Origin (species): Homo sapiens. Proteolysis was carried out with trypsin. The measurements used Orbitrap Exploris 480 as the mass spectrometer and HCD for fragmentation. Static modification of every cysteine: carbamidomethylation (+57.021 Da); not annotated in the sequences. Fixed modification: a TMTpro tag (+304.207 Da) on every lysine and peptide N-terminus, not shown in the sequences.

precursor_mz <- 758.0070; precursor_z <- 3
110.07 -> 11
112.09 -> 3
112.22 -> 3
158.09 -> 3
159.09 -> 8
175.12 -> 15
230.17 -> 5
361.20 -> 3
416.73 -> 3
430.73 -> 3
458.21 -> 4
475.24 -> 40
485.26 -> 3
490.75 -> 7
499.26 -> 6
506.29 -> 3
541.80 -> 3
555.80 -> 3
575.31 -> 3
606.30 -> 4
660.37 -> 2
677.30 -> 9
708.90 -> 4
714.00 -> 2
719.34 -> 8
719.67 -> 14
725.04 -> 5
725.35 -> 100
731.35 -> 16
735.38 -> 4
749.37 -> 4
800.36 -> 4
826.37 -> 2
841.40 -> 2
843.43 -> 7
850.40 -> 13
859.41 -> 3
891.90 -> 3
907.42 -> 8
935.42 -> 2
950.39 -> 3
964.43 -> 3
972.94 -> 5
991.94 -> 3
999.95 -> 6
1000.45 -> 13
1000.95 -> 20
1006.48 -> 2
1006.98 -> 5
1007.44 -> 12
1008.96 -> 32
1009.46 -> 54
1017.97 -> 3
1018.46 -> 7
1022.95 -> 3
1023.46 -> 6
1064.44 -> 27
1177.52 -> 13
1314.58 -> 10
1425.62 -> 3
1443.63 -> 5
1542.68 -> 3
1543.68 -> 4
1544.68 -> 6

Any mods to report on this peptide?
Yes, list phosphorylation on S3.

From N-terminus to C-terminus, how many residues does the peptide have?
Number of residues: 17.

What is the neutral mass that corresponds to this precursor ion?
From (m/z − 1.00728) × 3 we get 2270.999 Da.

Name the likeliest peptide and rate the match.
SNS(+79.97)REHLGGGSESDNWR, 95%

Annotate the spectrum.
175.12 [y1 +R], 361.20 [y2 +W], 475.24 [y3 +N], 677.30 [y5 +SD], 950.39 [y8 +GSE], 1064.44 [y10 +GG], 1177.52 [y11 +L], 1314.58 [y12 +H], 1443.63 [y13 +E], 800.36 [y14^2 +R], 506.29 [b2 +SN], 158.09 [y1-NH3], 458.21 [y3-NH3], 1425.62 [y13-H2O], 891.90 [y16-H3PO4^2], 575.31 [b3-H3PO4], 430.73 [b5-H3PO4^2], 499.26 [b6-H3PO4^2], 555.80 [b7-H3PO4^2], 749.37 [b12-H3PO4^2], 850.40 [b14-H3PO4^2], 907.42 [b15-H3PO4^2], 725.35 [precursor-H3PO4^3], 110.07 [immonium H], 112.09 [immonium R-NH3], 159.09 [immonium W]

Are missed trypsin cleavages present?
1 in total, after R4.

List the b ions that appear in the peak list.
b2.

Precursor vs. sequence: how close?
Calc. m/z 758.0070, error +0.1 ppm.